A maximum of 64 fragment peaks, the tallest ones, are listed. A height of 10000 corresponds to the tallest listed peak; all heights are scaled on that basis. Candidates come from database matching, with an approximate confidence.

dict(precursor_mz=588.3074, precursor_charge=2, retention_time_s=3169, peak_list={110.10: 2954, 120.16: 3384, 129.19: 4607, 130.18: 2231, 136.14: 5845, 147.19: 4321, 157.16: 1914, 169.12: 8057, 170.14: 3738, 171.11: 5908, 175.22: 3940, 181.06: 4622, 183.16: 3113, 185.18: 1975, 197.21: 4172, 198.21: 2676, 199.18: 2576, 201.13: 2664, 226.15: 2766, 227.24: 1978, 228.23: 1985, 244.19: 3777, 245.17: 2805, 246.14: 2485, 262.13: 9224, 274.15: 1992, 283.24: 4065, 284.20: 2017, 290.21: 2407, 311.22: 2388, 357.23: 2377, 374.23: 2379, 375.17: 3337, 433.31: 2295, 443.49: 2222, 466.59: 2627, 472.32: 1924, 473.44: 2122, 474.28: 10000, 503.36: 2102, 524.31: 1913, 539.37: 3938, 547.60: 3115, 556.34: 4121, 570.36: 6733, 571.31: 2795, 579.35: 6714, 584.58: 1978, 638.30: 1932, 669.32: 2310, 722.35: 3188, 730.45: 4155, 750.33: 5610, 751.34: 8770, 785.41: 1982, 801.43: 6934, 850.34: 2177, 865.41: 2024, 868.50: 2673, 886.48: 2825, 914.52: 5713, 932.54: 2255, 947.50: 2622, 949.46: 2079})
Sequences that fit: {"NM(+15.99)LANLEQVK": "99%"}
Calculated monoisotopic mass: 1174.6016 Da | Precursor mass error: -1.2 ppm | Backbone bonds with an ion: 6 of 9 | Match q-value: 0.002 | Precursor neutral mass: 1174.600 Da
Peak annotations:
262.13 b2
801.43 y7
579.35 p-H2O^2+
914.52 y8
129.19 y1-H2O
147.19 y1
730.45 y6
244.19 b2-H2O
375.17 b3
374.23 y3
357.23 y3-NH3 or b3-H2O
503.36 y4
228.23 y2-H2O
785.41 b7-NH3

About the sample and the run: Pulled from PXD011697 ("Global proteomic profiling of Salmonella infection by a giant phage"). Source organism: Salmonella phage SPN3US. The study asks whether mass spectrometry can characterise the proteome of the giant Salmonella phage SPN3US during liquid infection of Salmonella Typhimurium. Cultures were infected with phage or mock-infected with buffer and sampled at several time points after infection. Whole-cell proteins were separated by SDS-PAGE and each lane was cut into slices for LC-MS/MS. Sample conditions: material: cells; medium: M9CA medium with glucose. Enzyme used for proteolysis: trypsin. Mass spectrometer used: Orbitrap Fusion Lumos. Expect fragment mass errors of up to 0.5 m/z.